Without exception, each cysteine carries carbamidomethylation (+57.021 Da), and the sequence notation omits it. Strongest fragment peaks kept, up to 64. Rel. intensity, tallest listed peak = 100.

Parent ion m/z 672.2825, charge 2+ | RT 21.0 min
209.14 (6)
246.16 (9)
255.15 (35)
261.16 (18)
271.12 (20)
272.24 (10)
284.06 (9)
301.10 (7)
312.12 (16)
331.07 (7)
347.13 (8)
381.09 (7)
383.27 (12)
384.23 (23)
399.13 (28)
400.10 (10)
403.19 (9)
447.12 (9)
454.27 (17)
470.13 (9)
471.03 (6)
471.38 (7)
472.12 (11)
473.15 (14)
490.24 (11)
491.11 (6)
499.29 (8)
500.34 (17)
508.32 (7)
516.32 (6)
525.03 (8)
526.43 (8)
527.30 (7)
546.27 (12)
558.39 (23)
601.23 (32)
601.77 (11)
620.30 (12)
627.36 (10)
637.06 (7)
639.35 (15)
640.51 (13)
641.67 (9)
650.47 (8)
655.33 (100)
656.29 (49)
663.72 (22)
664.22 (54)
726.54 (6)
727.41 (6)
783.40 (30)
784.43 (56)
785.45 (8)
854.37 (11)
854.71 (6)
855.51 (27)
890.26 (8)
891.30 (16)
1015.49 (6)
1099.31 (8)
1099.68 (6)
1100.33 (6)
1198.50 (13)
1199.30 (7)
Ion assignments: 246.16: y2, 312.12: b3-H2O, 383.27: y3, 454.27: y4, 472.12: b4-H2O, 490.24: b4, 508.32: y5-NH3, 601.23: y12^2+, 639.35: y6, 664.22: precursor-NH3^2+, 726.54: y7, 783.40: y8, 854.37: y9, 890.26: b9
Peptide: [Formyl]-DGECAGSNAAHVK [70%]
Neutral mass: 1342.550 Da

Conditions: Taxon: Prymnesium parvum. Experimental condition: strain: 12B1; material: lyophilized cell pellet; extract: tryptic peptides (urea/SDS lysate). Proteolytic enzyme: trypsin. Instrument: Orbitrap Fusion, CID. Fragment tolerance: 0.5 m/z.